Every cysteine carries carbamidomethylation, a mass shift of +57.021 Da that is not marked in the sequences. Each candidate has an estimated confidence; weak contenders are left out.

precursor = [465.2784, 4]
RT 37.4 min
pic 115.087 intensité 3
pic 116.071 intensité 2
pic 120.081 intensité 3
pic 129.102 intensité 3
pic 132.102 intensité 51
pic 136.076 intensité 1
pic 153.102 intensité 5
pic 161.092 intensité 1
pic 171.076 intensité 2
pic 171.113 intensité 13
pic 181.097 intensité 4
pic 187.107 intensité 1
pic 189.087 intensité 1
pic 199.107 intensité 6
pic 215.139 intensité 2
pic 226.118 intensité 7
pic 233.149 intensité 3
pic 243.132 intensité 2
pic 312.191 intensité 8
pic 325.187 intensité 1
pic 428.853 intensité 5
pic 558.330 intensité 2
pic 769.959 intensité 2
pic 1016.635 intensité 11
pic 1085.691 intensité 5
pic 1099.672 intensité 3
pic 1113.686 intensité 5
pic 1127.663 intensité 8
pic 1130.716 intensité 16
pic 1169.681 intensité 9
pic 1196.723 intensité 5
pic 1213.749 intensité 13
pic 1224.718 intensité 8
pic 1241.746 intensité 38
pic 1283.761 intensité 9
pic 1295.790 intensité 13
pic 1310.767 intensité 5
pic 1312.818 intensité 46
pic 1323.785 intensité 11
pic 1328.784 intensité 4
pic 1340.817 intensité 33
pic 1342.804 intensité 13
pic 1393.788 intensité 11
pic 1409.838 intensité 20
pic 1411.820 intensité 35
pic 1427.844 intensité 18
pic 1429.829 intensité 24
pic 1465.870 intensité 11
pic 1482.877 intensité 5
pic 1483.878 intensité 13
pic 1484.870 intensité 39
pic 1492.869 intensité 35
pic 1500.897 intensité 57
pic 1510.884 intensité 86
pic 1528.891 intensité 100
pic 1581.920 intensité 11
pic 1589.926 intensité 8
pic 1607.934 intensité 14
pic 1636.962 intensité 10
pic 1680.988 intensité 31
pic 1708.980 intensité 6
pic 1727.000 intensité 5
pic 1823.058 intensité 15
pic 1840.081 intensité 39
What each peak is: y1 +L at 132.102; y2 +T at 233.149; b8 at 1016.635; b9 +P at 1113.686; b10 +Q at 1241.746; b11 +V at 1340.817; b12 +S at 1427.844; b13 +T at 1528.891; b15 +PT at 1727.000; y2-H2O at 215.139; y3-H2O at 312.191; b10-NH3 at 1224.718; b11-NH3 at 1323.785; b12-H2O at 1409.838; b13-H2O at 1510.884; b14-H2O at 1607.934; b15-H2O at 1708.980; a9 at 1085.691; a10 at 1213.749; a11 at 1312.818; a13 at 1500.897; internal ST-CO at 161.092; internal ST-H2O at 171.076; internal TP-CO at 171.113; internal TP-H2O at 181.097; internal VS at 187.107; internal ST at 189.087; internal TP at 199.107; internal PQ at 226.118; internal VPQ at 325.187; imm Y at 136.076
Proposed sequence: IVRYTRKVPQVSTPTL
Confidence: almost certain
Elemental formula: C84H144N24O23 | Error: +0.5 ppm | Cleavages seen: 8 of 15 | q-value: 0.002 | Protein match: Albumin (ALB, P02769) | Residues: 431-446 | Protein's organism: Bos taurus | Order not shown by the fragments: I1-V8

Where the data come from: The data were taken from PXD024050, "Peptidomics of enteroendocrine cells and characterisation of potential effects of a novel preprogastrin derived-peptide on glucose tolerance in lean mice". This one is from Mus musculus. Data were acquired on peptides that had not been treated with a protease. Instrument | Q Exactive.